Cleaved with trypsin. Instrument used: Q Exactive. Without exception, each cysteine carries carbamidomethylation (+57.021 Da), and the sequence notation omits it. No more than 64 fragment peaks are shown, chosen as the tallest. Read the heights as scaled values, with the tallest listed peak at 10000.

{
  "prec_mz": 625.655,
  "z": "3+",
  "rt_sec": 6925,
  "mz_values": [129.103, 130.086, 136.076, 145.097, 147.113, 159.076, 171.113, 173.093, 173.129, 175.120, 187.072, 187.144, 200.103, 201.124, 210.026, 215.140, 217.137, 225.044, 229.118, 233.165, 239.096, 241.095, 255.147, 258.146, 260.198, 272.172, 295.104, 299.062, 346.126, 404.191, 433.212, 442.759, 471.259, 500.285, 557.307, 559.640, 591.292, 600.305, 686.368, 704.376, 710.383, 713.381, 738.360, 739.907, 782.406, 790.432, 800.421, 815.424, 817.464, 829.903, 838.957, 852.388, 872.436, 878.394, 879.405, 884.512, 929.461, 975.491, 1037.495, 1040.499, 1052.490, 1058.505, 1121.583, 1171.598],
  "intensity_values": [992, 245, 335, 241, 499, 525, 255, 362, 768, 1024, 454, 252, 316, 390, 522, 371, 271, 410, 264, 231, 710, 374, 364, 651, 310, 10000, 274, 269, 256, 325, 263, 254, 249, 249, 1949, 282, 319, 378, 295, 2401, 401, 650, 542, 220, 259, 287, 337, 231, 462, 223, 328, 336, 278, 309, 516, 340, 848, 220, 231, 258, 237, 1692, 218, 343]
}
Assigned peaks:
175.12 → y1+ +R
272.17 → y2+ +P
500.29 → y4+ +LD
557.31 → y5+ +G
704.38 → y6+ +F
817.46 → y7+ +I
187.07 → b2+ +DA
471.26 → b5+ +GKV
600.31 → b6+ +E
713.38 → b7+ +L
800.42 → b8+ +S
929.46 → b9+ +E
1058.51 → b10+ +E
1171.60 → b11+ +I
255.15 → y2-NH3+
686.37 → y6-H2O+
782.41 → b8-H2O+
1040.50 → b10-H2O+
159.08 → a2+
171.11 → internal GL
173.13 → internal LS-CO
201.12 → internal LS
229.12 → internal VE
346.13 → internal SEE
433.21 → internal FGLD
First choice: DAGKVELSEEIFGLDPR
Assignment confidence: 0.99
Alternative assignments: none in contention
Mods: none | Elemental formula: C82H131N21O29 | Bonds covered: 12 of 16 | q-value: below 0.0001 | Residues whose order the peaks leave open: D1-A2, G3-V5, L14-D15